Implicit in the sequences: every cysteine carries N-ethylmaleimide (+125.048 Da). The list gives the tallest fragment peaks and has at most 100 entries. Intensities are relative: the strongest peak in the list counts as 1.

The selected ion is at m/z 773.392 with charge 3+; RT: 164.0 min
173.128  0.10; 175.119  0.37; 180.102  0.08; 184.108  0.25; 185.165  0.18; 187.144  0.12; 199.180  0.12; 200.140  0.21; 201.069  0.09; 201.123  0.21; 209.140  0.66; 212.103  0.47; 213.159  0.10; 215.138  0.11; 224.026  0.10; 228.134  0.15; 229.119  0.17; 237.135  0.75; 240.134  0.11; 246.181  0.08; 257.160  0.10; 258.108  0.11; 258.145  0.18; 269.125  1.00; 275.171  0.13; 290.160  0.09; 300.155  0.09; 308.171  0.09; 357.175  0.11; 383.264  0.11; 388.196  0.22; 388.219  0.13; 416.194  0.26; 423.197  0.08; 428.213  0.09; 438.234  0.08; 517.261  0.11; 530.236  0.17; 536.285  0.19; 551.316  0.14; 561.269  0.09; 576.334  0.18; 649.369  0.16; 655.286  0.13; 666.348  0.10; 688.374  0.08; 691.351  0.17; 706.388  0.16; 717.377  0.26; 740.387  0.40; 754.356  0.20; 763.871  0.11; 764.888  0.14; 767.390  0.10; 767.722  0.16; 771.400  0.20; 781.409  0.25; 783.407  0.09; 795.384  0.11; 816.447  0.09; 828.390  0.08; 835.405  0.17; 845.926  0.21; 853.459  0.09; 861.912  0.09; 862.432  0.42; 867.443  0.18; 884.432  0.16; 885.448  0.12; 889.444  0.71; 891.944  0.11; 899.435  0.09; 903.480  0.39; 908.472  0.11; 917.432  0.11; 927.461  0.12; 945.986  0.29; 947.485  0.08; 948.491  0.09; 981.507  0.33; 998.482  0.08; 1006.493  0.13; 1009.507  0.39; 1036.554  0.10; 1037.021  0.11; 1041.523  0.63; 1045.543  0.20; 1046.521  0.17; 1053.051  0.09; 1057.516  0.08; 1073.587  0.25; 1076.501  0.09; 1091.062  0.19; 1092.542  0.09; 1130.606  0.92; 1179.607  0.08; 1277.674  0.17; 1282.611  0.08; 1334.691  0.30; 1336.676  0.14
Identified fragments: 209.140 -> a2 | 212.103 -> b4 2+ | 237.135 -> b2 | 257.160 -> y2-H2O | 258.145 -> y2-NH3 | 275.171 -> y2 | 290.160 -> b3-H2O | 300.155 -> internal ADI | 308.171 -> b3 | 423.197 -> b4 | 438.234 -> y3 | 536.285 -> b5 | 551.316 -> y4 | 649.369 -> b6 | 666.348 -> y5 | 688.374 -> b7-H2O | 706.388 -> b7 | 767.390 -> parent-H2O 3+ | 767.722 -> parent-NH3 3+ | 795.384 -> y6 | 835.405 -> y14 2+ | 853.459 -> b8 | 884.432 -> b16 2+ | 891.944 -> y15 2+ | 908.472 -> y7 | 948.491 -> y16 2+ | 1036.554 -> y8 | 1041.523 -> y18 2+ | 1091.062 -> y19 2+ | 1282.611 -> b12 | 1336.676 -> y11
Peptide: HVADILGFEGNEKLEDLYQK
Probability correct: 99%
Other contenders: none close
PTMs: none
Matched intensity: 30%
Organism: Drosophila melanogaster

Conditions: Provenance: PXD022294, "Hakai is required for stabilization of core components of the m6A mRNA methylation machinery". Organism of origin: Drosophila melanogaster. Recorded for this sample: strain: S2R+; material: cells; genotype: control knockdown (lacZ dsRNA). Digestion protease: trypsin. Mass spectrometer Q Exactive Plus, fragmentation HCD.